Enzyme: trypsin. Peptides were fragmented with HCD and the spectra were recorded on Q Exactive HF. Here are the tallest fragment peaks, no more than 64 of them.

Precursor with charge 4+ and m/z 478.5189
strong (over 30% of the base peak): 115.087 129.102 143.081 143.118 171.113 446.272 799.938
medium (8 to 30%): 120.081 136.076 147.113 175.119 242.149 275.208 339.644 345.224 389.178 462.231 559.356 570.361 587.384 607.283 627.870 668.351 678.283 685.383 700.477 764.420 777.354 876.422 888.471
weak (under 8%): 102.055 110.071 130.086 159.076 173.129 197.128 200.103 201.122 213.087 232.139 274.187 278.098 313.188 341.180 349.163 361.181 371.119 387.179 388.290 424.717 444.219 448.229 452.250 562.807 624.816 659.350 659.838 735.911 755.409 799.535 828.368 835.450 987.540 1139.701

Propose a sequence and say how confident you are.
AVAAAGTDDPDKVIAQLKK (confidence 99%)

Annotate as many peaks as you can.
a2	143.118
int(AA-CO)	115.087
b2	171.113
y1-H2O	129.102
int(AA)	143.081
y15++	799.938
y14++	764.420
y10++	570.361
b3	242.149
y1	147.113
y5	587.384
y6	700.477
y12++	685.383
y11++	627.870
y2	275.208
b4	313.188
y1-NH3	130.086
y14-H2O++	755.409
y3	388.290
y16++	835.450
y10	1139.701
y13++	735.911
y7	799.535
int(AQ)	200.103
int(GT)	159.076
int(PDK)	341.180
int(DP)	213.087